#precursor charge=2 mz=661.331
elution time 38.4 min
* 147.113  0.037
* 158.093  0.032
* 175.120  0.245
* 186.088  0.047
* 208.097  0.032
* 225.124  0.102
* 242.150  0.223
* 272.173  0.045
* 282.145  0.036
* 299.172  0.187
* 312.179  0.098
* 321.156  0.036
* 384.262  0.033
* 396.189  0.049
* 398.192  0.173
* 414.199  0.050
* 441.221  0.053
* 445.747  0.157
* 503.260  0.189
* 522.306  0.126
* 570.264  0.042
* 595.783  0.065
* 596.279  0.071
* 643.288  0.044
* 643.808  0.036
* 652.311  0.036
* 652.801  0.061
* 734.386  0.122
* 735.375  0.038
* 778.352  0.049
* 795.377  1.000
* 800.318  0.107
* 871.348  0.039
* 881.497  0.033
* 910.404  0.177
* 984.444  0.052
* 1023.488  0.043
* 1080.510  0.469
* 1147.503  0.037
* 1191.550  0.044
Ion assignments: y6 = 795.377 | y9 = 1080.510 | y1 = 175.120 | b2 = 242.150 | b3 = 299.172 | y7 = 910.404 | y6^2+ = 398.192 | b7-H2O = 734.386 | b2-NH3 = 225.124 | y2 = 312.179 | y10-NH3^2+ = 596.279 | y10-H2O^2+ = 595.783 | y3 = 441.221 | int. QGLD = 414.199 | y6-NH3 = 778.352 | int. QG = 186.088 | y10-NH3 = 1191.550 | y8 = 1023.488 | y4 = 570.264 | b7-NH3 = 735.375 | b3-NH3 = 282.145 | y1-NH3 = 158.093
Possible sequences:
#1 IQGLDPQEEHR 99%
Molecular formula: C55H88N18O20; Monoisotopic mass: 1320.6422 Da; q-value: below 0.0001; Stretches of unproven order: I1-Q2, P6-Q7

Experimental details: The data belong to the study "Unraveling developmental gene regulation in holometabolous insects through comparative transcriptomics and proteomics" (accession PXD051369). The origin of the sample is Bombyx mori. The protease here was trypsin. The instrument was Orbitrap Exploris 480, and the fragmentation method was HCD.